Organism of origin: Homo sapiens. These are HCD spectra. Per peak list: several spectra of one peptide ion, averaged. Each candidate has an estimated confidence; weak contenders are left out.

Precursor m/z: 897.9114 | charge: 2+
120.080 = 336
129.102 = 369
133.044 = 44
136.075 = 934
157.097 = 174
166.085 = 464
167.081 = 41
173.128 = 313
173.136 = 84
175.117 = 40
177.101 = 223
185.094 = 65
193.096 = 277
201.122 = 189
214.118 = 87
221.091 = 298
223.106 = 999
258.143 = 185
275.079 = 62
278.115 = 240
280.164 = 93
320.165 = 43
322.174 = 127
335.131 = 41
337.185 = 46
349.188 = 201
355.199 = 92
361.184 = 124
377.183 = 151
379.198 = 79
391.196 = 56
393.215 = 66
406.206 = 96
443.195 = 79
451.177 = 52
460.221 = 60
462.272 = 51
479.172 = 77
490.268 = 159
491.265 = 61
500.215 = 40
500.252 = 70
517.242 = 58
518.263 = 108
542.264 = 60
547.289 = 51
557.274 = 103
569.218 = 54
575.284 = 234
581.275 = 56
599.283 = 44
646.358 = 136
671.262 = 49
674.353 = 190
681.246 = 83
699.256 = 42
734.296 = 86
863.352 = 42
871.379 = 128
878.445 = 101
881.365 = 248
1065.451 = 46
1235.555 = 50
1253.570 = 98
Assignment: SLGYGGC[Carbamidomethyl]GFPSLGYGVGF 0.90
PTMs: carbamidomethylation on C7; Explained intensity: 72%; Bond coverage: 8 of 17; Stretches of unproven order: S1-L2, Y4-L12
Explained peaks: 120.080 imm. F; 129.102 internal GV-28; 133.044 imm. C(cam); 136.075 imm. Y; 157.097 internal GV; 166.085 y1; 167.081 internal PS-18; 173.128 a2; 185.094 internal PS; 193.096 internal GY-28; 201.122 b2; 214.118 internal GVG; 221.091 internal GY; 223.106 y2; 258.143 b3; 275.079 internal GGC[Carbamidomethyl]; 278.115 internal GYG; 322.174 y3; 335.131 internal GYGG; 355.199 internal PSLG; 361.184 y4-18; 377.183 internal GYGV; 379.198 y4; 391.196 internal LGYG; 460.221 b5-18; 517.242 b6-18; 518.263 internal PSLGY; 542.264 y5; 575.284 internal PSLGYG; 599.283 y6; 734.296 b8-18; 881.365 b9-18; 1235.555 b13-18